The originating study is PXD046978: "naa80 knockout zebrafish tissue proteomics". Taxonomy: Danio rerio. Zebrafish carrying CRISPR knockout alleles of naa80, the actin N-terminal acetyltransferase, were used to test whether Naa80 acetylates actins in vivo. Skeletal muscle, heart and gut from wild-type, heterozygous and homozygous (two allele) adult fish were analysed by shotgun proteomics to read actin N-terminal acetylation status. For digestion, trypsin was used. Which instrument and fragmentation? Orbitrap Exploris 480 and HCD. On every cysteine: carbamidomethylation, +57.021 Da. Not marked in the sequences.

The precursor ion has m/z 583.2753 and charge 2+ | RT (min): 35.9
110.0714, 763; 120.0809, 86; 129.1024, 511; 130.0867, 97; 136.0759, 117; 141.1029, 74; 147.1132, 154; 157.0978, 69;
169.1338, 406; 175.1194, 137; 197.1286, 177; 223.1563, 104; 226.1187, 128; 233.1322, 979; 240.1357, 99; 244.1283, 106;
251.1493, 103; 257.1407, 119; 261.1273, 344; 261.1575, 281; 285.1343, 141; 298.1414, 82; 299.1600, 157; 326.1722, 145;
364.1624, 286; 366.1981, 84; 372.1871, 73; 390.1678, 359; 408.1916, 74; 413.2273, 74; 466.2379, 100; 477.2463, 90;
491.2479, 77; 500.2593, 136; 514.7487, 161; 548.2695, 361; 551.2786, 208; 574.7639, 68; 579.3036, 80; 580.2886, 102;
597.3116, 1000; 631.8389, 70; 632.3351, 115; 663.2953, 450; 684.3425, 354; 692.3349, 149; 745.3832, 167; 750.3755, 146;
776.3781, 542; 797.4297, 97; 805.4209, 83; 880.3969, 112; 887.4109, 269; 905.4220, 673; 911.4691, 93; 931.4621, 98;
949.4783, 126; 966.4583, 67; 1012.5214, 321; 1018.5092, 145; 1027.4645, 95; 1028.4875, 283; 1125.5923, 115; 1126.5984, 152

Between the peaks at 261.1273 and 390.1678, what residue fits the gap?
Peak-to-peak difference 129.0405; matches glutamate (E), residue mass 129.0426.

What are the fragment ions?
147.1132 (y1) | 261.1575 (y2) | 491.2479 (y4) | 548.2695 (y5) | 663.2953 (y6) | 776.3781 (y7) | 905.4220 (y8) | 1018.5092 (y9) | 261.1273 (b2) | 390.1678 (b3) | 129.1024 (y1-H2O) | 130.0867 (y1-NH3) | 244.1283 (y2-NH3) | 372.1871 (y3-H2O) | 887.4109 (y8-H2O) | 197.1286 (b2-CH4SO) | 326.1722 (b3-CH4SO) | 233.1322 (a2) | 551.2786 (precursor-CH4SO²⁺) | 574.7639 (precursor-NH3²⁺)

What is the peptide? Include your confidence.
M(ox)LELDGTENK
Reliability: confident, 99%

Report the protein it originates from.
Beta-enolase isoform X1 (eno3, A0AC58IJ50), residues 94 to 103; the same sequence is also encoded elsewhere (other genes: 1).

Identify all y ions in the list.
y1, y2, y4, y5, y6, y7, y8 and y9.